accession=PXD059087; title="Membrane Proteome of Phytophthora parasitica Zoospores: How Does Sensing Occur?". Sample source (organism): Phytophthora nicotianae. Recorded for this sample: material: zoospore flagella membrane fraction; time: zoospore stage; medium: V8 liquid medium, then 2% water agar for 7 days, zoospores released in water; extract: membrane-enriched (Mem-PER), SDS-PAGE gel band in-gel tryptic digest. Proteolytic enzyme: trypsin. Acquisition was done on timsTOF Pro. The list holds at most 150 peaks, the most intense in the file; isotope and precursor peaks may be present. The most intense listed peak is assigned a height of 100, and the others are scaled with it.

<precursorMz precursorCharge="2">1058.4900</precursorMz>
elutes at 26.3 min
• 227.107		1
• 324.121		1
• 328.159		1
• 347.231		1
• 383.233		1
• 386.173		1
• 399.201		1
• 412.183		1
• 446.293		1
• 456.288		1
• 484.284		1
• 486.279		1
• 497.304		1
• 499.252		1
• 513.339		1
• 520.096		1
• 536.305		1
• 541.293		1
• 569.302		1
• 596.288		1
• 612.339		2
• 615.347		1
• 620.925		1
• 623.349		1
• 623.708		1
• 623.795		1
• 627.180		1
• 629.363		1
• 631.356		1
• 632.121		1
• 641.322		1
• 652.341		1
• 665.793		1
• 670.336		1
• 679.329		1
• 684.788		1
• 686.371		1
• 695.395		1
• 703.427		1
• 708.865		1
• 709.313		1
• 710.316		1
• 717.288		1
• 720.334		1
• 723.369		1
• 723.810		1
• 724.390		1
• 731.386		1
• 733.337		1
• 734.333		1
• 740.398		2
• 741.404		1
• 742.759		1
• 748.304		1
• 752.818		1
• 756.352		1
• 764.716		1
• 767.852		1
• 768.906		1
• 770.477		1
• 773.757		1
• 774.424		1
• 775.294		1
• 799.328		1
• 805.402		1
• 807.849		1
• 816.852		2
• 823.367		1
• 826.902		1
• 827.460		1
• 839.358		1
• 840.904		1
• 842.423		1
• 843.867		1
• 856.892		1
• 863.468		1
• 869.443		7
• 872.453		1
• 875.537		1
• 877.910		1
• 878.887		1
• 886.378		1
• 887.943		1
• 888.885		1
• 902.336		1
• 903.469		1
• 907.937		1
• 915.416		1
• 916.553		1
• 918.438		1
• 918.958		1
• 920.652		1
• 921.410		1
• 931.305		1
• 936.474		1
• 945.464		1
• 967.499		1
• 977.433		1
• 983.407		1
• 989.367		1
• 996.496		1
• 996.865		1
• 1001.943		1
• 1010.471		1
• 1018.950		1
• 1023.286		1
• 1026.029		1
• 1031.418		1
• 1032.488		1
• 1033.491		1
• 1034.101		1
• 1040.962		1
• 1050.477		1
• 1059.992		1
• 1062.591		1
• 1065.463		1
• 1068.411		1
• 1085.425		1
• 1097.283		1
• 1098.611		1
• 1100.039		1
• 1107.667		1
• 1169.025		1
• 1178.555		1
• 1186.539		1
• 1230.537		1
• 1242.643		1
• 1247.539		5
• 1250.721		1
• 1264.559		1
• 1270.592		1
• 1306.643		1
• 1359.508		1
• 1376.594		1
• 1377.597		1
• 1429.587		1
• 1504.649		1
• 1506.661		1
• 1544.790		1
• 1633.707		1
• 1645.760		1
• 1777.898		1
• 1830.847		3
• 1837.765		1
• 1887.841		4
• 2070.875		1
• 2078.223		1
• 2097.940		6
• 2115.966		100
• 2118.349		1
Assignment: IDLAAQQEPDDDDDEVSIK
Confidence: 90%
Precursor error: +7.7 ppm; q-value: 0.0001
What each peak is: 347.231 is y3, 456.288 is a5, 484.284 is b5, 612.339 is b6, 723.369 is b7-NH3, 740.398 is b7, 741.404 is b7 iso1, 752.818 is y13^2, 805.402 is y7, 807.849 is y14-H2O^2, 816.852 is y14^2, 843.867 is y15-NH3^2, 869.443 is b8, 878.887 is y16-H2O^2, 1001.943 is y18^2, 1247.539 is y11, 1376.594 is y12, 1377.597 is y12 iso1, 1504.649 is y13, 1887.841 is y17, 2115.966 is prec